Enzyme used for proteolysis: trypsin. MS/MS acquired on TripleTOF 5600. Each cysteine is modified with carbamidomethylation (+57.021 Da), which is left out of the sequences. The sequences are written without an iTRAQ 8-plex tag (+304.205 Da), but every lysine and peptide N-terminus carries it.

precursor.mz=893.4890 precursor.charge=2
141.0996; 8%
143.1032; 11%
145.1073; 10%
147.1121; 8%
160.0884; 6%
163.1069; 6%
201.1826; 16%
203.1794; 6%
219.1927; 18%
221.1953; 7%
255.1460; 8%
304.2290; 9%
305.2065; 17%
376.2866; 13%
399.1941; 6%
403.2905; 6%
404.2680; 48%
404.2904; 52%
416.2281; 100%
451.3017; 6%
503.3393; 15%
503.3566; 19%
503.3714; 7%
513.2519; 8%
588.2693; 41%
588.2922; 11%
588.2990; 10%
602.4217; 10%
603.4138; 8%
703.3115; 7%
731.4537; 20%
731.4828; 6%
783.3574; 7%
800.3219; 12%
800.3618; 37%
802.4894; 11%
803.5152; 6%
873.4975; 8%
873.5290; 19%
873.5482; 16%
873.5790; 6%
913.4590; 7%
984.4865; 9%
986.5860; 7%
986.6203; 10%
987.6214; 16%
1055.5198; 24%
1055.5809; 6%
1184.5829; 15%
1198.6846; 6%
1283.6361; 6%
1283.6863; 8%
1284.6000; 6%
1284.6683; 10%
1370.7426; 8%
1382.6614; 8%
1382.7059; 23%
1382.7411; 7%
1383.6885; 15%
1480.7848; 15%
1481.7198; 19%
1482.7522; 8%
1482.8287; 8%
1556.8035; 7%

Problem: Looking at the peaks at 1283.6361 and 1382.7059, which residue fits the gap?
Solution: gap=99.0698; residue=valine (V); residue mass=99.0684

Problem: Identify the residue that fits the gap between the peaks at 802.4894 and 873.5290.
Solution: Observed difference: 71.0396. Matching residue: alanine (A). Residue mass: 71.0371.

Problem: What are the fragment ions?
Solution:
y2-NH3: 255.1460
a1: 376.2866
y4-NH3: 399.1941
b1: 404.2904
y4: 416.2281
b2: 503.3566
y5-H2O: 513.2519
y6: 588.2693
b3: 602.4217
y7: 703.3115
b4: 731.4537
y8: 800.3618
b5: 802.4894
b6: 873.5290
y9: 913.4590
y10: 984.4865
b7: 986.6203
y11: 1055.5198
y12: 1184.5829
b9: 1198.6846
y13: 1283.6361
b11: 1370.7426
y14: 1382.7059

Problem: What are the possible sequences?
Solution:
* VVVEAALPN[Deamidated]GN[Deamidated]SGPR (confident, 99%)

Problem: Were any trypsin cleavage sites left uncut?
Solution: None.

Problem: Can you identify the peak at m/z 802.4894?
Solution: m/z 802.4894 represents b5, namely the first 5 residues (VVVEA), charge 1+.

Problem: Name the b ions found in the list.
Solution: b1, b2, b3, b4, b5, b6, b7, b9 and b11.